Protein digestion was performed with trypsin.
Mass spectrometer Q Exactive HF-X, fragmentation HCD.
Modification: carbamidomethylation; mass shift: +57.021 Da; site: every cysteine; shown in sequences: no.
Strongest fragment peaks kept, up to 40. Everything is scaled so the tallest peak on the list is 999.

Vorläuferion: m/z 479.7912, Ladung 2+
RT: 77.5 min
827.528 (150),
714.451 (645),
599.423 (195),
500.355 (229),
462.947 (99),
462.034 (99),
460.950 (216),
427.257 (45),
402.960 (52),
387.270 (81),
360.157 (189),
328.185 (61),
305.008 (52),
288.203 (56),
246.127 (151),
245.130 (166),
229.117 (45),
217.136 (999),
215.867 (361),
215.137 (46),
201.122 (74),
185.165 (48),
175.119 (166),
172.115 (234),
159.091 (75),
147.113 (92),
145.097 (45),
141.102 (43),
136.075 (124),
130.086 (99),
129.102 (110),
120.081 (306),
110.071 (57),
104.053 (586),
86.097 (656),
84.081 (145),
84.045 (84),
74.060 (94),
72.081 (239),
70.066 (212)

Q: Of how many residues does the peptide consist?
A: Length: 8 residues.

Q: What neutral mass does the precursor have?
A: Mass (neutral) 957.568 Da, computed as (m/z − 1.00728) × 2.

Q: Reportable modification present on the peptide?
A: Modifications to report: none.

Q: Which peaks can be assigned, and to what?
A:
72.081,imm V
86.097,imm L/I
104.053,imm M
175.119,y1
201.122,LD-CO internal
217.136,a2
229.117,LD internal
245.130,b2
288.203,y2
328.185,LDV internal
360.157,b3
387.270,y3
427.257,DVLV internal
500.355,y4
599.423,y5
714.451,y6
827.528,y7

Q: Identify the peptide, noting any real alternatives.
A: MLDVLVLR (confident)